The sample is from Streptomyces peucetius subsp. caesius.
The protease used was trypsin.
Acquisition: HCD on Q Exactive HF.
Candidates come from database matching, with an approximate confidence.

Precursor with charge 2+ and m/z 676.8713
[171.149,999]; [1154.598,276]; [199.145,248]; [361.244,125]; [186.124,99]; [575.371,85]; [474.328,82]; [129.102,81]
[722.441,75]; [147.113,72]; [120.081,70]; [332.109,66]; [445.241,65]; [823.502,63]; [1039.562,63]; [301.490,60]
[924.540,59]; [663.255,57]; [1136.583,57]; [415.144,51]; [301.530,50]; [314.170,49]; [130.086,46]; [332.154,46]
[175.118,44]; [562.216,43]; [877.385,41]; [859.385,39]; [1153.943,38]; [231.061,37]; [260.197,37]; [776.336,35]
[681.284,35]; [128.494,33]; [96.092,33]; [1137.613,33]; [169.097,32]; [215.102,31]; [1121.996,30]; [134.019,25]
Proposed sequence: VVDDTTFTITLK, confident
Modifications: none | Formula: C61H101N13O21 | Matched intensity: 75% | Precursor neutral mass: 1351.728 Da | Residues the ladder does not order: none
Ions assigned: 147.113 [y1 +K], 260.197 [y2 +L], 361.244 [y3 +T], 474.328 [y4 +I], 575.371 [y5 +T], 722.441 [y6 +F], 823.502 [y7 +T], 924.540 [y8 +T], 1039.562 [y9 +D], 1154.598 [y10 +D], 199.145 [b2 +VV], 314.170 [b3 +D], 129.102 [y1-H2O], 130.086 [y1-NH3], 1136.583 [y10-H2O], 171.149 [a2], 215.102 [int. VD], 231.061 [int. DD], 332.109 [int. DDT], 120.081 [imm. F]